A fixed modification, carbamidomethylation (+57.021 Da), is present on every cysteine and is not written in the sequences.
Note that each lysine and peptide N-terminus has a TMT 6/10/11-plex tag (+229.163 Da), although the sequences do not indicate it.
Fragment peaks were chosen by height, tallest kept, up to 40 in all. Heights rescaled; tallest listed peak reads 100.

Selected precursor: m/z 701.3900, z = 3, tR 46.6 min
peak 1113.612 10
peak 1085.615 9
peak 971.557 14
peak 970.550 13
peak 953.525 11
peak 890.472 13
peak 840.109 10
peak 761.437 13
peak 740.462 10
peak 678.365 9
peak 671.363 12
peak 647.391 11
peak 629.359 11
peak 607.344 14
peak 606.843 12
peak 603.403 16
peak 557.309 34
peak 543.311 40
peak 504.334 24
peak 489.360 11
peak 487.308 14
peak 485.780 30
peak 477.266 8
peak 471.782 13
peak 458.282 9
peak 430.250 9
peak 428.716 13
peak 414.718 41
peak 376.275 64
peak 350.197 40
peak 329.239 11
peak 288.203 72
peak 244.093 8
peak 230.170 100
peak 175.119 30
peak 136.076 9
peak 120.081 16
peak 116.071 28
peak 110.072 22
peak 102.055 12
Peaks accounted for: 376.275 y1; 504.334 y2; 647.391 y3; 761.437 y4; 890.472 y5; 329.239 b1; 970.550 b6; 485.780 b6²⁺; 1113.612 b7; 557.309 b7²⁺; 606.843 b8²⁺; 671.363 b9²⁺; 487.308 y2-NH3; 953.525 b6-NH3; 477.266 b6-NH3²⁺; 1085.615 a7; 102.055 E immonium; 230.170 tag ion; 607.344 b8²⁺ iso1; 971.557 b6 iso1
Ranked matches:
- VRELENE[Methyl]VENE[Methyl]QK (0.90)
PTMs: methylation on E7 and methylation on E11 | Chemical formula: C84[13C]8H154N22[15N]2O31 | Calculated monoisotopic mass: 2101.1421 Da | Explained intensity: 51% | Bonds covered: 8 of 12 | From protein: Myosin-4 (Myh4, Q5SX39) | Location: 1823-1835 | Residues whose order the peaks leave open: R2-N6

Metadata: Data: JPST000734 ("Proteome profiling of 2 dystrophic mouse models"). The sample was prepared from Mus musculus. Conditions of this sample: strain: C57BL/6 background; material: tibialis anterior muscle; health: mixed: healthy and Duchenne muscular dystrophy models; multiplexed genotypes: wild type, mdx, mdx52 (3 mice each); fraction: IEF fraction 71. Enzyme: trypsin. MS/MS on Q Exactive, fragmentation by HCD.